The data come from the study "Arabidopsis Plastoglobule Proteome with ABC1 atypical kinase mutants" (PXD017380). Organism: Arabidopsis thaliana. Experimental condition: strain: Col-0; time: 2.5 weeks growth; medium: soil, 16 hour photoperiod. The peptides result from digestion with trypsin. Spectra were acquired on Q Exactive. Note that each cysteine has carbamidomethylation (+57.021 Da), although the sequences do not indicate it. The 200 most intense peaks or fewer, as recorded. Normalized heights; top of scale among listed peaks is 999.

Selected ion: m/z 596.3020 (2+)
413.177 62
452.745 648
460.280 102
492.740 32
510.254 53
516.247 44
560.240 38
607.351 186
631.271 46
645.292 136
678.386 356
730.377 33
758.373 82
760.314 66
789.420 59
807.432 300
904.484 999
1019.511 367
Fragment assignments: 452.745 = y8++ | 460.280 = y4 | 516.247 = int(PEAFA) | 607.351 = y5 | 645.292 = int(PEAFAE) | 678.386 = y6 | 789.420 = y7-H2O | 807.432 = y7 | 904.484 = y8 | 1019.511 = y9
Suggested sequence: ATDPEAFAELK
ID confidence: 99%
Molecular formula: C53H82N12O19
Calculated monoisotopic mass: 1190.5819 Da
Mass error: +6.3 ppm
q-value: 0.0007
Precursor neutral mass: 1190.589 Da
Peptide ends: one end was not made by the enzyme